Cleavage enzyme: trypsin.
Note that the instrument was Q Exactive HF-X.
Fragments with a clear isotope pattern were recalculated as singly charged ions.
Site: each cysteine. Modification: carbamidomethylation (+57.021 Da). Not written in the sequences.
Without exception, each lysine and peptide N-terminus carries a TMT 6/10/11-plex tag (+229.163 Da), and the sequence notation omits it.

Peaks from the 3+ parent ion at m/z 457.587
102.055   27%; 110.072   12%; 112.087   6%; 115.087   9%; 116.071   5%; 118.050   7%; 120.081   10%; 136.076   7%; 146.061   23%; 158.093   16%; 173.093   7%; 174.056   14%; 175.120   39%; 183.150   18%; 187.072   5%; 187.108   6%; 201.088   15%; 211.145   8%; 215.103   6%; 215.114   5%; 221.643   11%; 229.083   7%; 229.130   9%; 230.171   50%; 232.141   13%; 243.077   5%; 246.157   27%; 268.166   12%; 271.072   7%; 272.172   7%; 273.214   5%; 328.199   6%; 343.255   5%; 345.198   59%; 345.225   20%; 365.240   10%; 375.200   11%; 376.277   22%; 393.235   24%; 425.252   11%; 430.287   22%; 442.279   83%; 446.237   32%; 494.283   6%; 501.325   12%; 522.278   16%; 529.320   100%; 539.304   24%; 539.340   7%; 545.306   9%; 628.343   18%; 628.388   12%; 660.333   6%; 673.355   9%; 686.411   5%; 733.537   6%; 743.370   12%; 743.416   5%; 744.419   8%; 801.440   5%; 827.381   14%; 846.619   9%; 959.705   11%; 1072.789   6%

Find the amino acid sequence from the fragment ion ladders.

Since the precursor at m/z 457.587 has charge 3+, its neutral mass is 1369.739 Da.

Here is the y series, read from the C-terminus and starting from water plus a proton (19.018):
y1 175.120: +156.102 = R
y2 232.141: +57.021 = G
y3 345.225: +113.084 = L/I
y4 442.279: +97.054 = P
y? 628.343: +186.064 = perhaps W, or A + D, or E + G (order unknown)
y? 743.370: +115.027 = D
From the last y ion to the whole peptide (MH+): 627.38 = a gap (residues unknown)

b series read N-terminus first; origin at a proton (1.007):
b1 345.198: +344.191 = D with the terminal +229.16
b3 529.320: +184.122 = perhaps A + L/I (order unknown)
b4 628.388: +99.068 = V
b5 743.416: +115.028 = D

Result: D(184.122 Da)VD(186.064 Da)PLGR, incomplete where a mass is shown. Any L could be I.

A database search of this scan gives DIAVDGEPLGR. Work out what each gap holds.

- IA: calculated 184.121, observed 184.122
- GE: calculated 186.064, observed 186.064
Its calculated mass is 1369.740 Da, and the precursor gives 1369.739.

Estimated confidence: confident
Fragment annotation: E immonium (102.055), R-NH3 immonium (112.087), y1-NH3 (158.093), y1 (175.120), PL-CO internal (183.150), GE internal (187.072), VD-CO internal (187.108), PL internal (211.145), VD internal (215.103), y2-NH3 (215.114), y4²⁺ (221.643), intact tag (230.171), y2 (232.141), PLG internal (268.166), y3-NH3 (328.199), b1 (345.198), y3 (345.225), y4-NH3 (425.252), a2 (430.287), y4 (442.279), a3 (501.325), b3 (529.320), y6 (628.343), b4 (628.388), y7 (743.370), b5 (743.416)